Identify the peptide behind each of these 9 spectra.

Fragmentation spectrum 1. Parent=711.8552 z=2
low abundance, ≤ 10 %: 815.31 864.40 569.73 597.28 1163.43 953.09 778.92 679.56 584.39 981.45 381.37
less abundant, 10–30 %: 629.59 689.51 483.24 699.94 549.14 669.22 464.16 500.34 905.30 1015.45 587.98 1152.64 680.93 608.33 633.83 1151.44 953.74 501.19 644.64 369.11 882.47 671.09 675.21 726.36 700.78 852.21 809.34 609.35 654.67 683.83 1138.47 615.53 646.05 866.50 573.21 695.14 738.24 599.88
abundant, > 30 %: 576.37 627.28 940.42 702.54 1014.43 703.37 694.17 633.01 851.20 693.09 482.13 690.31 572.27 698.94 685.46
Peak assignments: 738.24 y7; 851.20 y8 +L; 1014.43 y9 +Y; 1151.44 y10 +H; 576.37 y10++; 633.01 y11++ +L; 572.27 b5; 685.46 b6 +L; 381.37 y3 or a4; 702.54 prec-H2O++; 573.21 b5 M+1; 852.21 y8 M+1; 1015.45 y9 M+1
Matches:
  SALHYLENGGFSK [0.99]
Modifications: none | Molecular formula: C64H95N17O20 | Error: +1.3 ppm | Explained intensity: 30% | Backbone bonds with an ion: 5 of 12

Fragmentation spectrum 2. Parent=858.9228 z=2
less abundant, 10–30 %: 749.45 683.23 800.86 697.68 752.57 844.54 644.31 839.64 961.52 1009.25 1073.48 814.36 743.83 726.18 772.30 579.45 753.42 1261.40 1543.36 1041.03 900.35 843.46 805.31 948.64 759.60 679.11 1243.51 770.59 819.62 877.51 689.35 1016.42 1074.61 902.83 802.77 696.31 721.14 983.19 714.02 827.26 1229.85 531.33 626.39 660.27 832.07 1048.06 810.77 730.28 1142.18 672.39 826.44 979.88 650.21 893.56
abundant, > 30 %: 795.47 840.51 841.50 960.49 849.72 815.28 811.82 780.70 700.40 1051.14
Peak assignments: 531.33 y5; 772.30 y7 +QL; 960.49 y9 +GM; 814.36 b8; 1243.51 b12; 626.39 y6-H2O or b6-H2O; 644.31 b6 or y6; 1073.48 b10 or y10; 849.72 prec-H2O++; 961.52 y9 M+1
Matches:
  GWDEGVLGMQLGEVAR [0.90]
Modifications: none | Molecular formula: C74H117N21O24S | Error: +0.5 ppm | Explained intensity: 17% | Backbone bonds with an ion: 5 of 15

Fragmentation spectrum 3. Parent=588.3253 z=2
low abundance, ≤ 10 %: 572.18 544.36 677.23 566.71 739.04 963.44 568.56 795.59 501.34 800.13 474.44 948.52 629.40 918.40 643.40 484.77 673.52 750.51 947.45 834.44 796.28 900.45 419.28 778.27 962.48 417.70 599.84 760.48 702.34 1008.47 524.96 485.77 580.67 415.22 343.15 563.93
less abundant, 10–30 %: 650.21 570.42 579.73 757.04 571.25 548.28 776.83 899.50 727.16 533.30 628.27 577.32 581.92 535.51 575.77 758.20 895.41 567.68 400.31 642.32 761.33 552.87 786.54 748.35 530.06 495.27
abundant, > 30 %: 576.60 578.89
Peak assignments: 343.15 y3 +PAR; 400.31 y4 +G; 628.27 y6 +DL; 899.50 y9 +ATV; 548.28 b5; 578.89 prec-H2O++; 629.40 y6 M+1; 900.45 y9 M+1
Matches:
  LYATVDLGPAR [0.90]
Modifications: none | Molecular formula: C53H86N14O16 | Error: +1.2 ppm | Explained intensity: 18% | Backbone bonds with an ion: 4 of 10

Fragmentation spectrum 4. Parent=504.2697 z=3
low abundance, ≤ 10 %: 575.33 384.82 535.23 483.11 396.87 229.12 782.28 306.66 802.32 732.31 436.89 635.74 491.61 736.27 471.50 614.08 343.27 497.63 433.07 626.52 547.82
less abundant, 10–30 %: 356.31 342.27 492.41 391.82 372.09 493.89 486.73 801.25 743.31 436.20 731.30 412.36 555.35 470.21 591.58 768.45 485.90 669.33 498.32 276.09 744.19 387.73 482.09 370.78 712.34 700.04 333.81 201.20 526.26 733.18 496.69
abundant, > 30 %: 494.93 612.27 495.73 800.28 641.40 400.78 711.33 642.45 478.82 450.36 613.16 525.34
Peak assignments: 525.34 y4; 612.27 y5 +S; 743.31 y6 +M; 800.28 y7 +G; 400.78 y7++; 478.82 y9++ +GV; 555.35 b5; 711.33 b7 +GV; 356.31 b7++; 768.45 b8 +G; 384.82 b8++; 493.89 b10++ +MS; 575.33 b11++ +Y; 626.52 y12-H2O++; 306.66 b6++ or y5++; 450.36 y8++ or b9++; 526.26 y4 M+1; 613.16 y5 M+1; 712.34 b7 M+1; 744.19 y6 M+1; 801.25 y7 M+1
Matches:
  LKDVVGVGMSYQSK [0.99]
Modifications: none | Molecular formula: C66H111N17O21S | Error: +0.8 ppm | Explained intensity: 43% | Backbone bonds with an ion: 6 of 13

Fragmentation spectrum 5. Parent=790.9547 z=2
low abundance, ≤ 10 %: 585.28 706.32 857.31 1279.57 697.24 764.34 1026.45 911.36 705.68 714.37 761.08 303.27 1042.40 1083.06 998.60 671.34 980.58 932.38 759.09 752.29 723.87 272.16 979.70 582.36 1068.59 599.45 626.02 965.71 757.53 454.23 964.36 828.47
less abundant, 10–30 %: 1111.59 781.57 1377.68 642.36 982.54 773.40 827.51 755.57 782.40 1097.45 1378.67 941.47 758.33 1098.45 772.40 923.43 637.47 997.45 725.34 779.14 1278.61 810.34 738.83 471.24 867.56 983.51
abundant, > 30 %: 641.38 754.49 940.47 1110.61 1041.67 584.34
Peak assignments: 303.27 y3 +VGK; 584.34 y6 +PAL; 641.38 y7 +G; 754.49 y8 +I; 867.56 y9 +I; 982.54 y10 +D; 1110.61 y11 +Q; 471.24 b5; 599.45 b6 +Q; 714.37 b7 +D; 827.51 b8 +I; 940.47 b9 +I; 997.45 b10 +G; 1278.61 b13 +PAL; 1377.68 b14 +V; 454.23 b5-NH3; 582.36 b6-NH3; 697.24 b7-NH3; 810.34 b8-NH3; 923.43 b9-NH3; 980.58 b10-NH3; 585.28 y6 M+1; 642.36 y7 M+1; 828.47 b8 M+1; 941.47 b9 M+1; 983.51 y10 M+1; 998.60 b10 M+1; 1111.59 y11 M+1; 1279.57 b13 M+1; 1378.67 b14 M+1
Matches:
  AVSNVQDIIGPALVGK [0.99]
Modifications: none | Molecular formula: C70H121N19O22 | Error: +0.9 ppm | Explained intensity: 60% | Backbone bonds with an ion: 8 of 15

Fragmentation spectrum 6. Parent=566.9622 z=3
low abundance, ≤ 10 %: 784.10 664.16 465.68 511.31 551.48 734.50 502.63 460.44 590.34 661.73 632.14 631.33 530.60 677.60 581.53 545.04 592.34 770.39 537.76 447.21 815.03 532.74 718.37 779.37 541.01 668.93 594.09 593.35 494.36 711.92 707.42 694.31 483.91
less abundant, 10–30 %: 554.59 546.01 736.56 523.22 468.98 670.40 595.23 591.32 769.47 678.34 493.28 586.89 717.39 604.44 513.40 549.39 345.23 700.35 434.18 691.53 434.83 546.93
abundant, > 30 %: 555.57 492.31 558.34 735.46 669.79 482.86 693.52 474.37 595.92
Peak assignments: 345.23 y3 +LGR; 492.31 y4 +F; 591.32 y5 +V; 678.34 y6 +S; 735.46 y7 +G; 700.35 y13++; 779.37 b6; 447.21 b7++ +N; 482.86 b8++ +A; 511.31 b9++ +G; 604.44 b11++ +SV; 734.50 b13++ +FL; 493.28 y4 M+1; 592.34 y5 M+1; 736.56 y7 M+1
Matches:
  WLDHINNAGSVFLGR [0.99]
Modifications: none | Molecular formula: C77H115N23O21 | Error: +0.6 ppm | Explained intensity: 30% | Backbone bonds with an ion: 9 of 14

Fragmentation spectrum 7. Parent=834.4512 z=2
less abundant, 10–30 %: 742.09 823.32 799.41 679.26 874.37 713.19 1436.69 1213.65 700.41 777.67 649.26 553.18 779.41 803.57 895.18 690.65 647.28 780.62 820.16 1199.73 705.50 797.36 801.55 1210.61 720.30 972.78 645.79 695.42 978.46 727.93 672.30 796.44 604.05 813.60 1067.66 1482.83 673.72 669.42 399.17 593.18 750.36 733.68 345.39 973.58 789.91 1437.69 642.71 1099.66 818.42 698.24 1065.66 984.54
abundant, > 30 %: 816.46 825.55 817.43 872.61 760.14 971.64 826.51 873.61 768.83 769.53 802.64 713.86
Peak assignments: 345.39 y3 +LGR; 700.41 y6 +ELL; 801.55 y7 +T; 872.61 y8 +A; 971.64 y9 +V; 1199.73 y11 +DL; 713.86 y13++ +PE; 1482.83 y14 +G; 742.09 y14++; 777.67 y15++ +A; 796.44 b8; 1210.61 b12; 1436.69 b14 +LL; 1067.66 y10-NH3; 679.26 b7-H2O; 779.41 b8-NH3; 669.42 a7; 825.55 prec-H2O++; 972.78 y9 M+1; 1437.69 b14 M+1
Matches:
  NAGPEDLVATELLLGR [0.99]
Modifications: none | Molecular formula: C72H122N20O25 | Error: -0.7 ppm | Explained intensity: 33% | Backbone bonds with an ion: 11 of 15

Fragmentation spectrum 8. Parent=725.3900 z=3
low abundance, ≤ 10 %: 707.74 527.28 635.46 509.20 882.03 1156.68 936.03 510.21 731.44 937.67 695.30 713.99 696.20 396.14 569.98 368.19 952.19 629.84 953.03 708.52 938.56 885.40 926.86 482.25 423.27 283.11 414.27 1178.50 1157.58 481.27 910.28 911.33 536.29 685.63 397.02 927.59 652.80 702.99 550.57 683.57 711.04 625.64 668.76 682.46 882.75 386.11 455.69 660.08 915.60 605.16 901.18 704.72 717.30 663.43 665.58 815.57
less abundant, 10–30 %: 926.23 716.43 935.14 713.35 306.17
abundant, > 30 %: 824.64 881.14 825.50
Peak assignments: 306.17 y2 +MR; 569.98 y9++; 731.44 y12++ +PLL; 824.64 y13++ +W; 881.14 y14++ +I; 937.67 y15++ +L; 414.27 b4; 527.28 b5 +I; 713.35 b6 +W; 935.14 b16++; 283.11 b3-H2O; 396.14 b4-H2O; 695.30 b6-H2O; 926.23 b16-H2O++
Matches:
  EGNLIWPLLLDHVRPDMR [0.90]
Modifications: none | Molecular formula: C98H156N28O26S | Error: +0.7 ppm | Explained intensity: 51% | Backbone bonds with an ion: 6 of 17

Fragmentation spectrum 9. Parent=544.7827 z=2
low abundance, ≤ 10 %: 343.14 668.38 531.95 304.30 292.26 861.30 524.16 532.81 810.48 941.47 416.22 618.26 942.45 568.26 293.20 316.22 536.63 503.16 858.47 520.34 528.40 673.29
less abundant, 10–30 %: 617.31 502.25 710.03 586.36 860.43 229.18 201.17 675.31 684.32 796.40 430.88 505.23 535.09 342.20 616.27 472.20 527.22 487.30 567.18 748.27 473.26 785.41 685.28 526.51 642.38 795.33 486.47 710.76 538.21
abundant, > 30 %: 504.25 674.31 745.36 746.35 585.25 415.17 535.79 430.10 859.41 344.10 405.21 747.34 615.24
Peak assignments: 405.21 y3 +TER; 504.25 y4 +V; 617.31 y5 +I; 674.31 y6 +G; 745.36 y7 +A; 858.47 y8 +I; 430.10 y8++; 344.10 b3 +DDI; 415.17 b4 +A; 472.20 b5 +G; 585.25 b6 +I; 684.32 b7 +V; 785.41 b8 +T; 567.18 b6-H2O; 316.22 a3; 487.30 y9++ or y4-NH3; 535.79 prec-H2O++; 416.22 b4 M+1; 505.23 y4 M+1; 586.36 b6 M+1; 618.26 y5 M+1; 675.31 y6 M+1; 685.28 b7 M+1
Matches:
  DDIAGIVTER [0.99]
Modifications: none | Molecular formula: C45H77N13O18 | Error: -0.1 ppm | Explained intensity: 55% | Backbone bonds with an ion: 7 of 9

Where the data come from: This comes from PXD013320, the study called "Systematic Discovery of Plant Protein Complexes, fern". The origin of the sample is Ceratopteris richardii. The digestion used trypsin. Note that the instrument was Orbitrap Fusion. Low-resolution MS/MS; allow 0.5 m/z on fragment masses.